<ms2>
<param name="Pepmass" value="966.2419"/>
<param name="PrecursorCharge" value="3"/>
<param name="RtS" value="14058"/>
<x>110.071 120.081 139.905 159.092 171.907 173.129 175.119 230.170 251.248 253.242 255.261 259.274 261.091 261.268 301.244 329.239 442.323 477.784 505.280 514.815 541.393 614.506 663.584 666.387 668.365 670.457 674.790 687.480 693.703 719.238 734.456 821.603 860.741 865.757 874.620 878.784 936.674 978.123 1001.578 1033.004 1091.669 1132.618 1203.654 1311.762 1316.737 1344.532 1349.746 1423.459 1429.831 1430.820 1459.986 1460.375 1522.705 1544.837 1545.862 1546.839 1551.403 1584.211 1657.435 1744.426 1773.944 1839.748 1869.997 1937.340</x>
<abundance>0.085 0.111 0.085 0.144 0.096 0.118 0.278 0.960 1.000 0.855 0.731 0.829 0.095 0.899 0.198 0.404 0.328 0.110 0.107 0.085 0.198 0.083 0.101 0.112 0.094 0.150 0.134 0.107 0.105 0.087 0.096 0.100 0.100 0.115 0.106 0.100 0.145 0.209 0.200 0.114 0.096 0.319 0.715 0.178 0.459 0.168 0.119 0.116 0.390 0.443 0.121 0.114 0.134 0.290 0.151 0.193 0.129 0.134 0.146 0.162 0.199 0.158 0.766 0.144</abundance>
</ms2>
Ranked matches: {"[TMT6plex]-VIVQK[TMT6plex]PTQDIIAMEQLIVMLR": "high, 99%"}
PTMs: a TMT 6/10/11-plex tag on the N-terminus and a TMT 6/10/11-plex tag on K5
Chemical formula: C125[13C]8H232N30[15N]2O34S2
Monoisotopic mass: 2895.7059 Da
Precursor error: -0.7 ppm
Intensity explained: 32%
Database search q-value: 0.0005
From protein: FHA domain-containing protein (MGAL_10B009428, A0A8B6FS94)
Position in protein: 901-921
Neutral mass: 2895.704 Da
Order taken from the database: Q4-P6, T7-Q8, E14-L20
Identified fragments: y1 = 175.119, y8 = 1001.578, y9 = 1132.618, y10 = 1203.654, y11 = 1316.737, y12 = 1429.831, y13 = 1544.837, y15 = 1773.944, b1 = 329.239, b2 = 442.323, b3 = 541.393, b9²⁺ = 734.456, a1 = 301.244, int PTQDII = 668.365, intact tag = 230.170

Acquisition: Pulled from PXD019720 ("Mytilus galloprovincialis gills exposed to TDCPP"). The sample derives from Mytilus galloprovincialis. Cleavage enzyme: trypsin. These spectra were measured on LTQ Orbitrap Elite.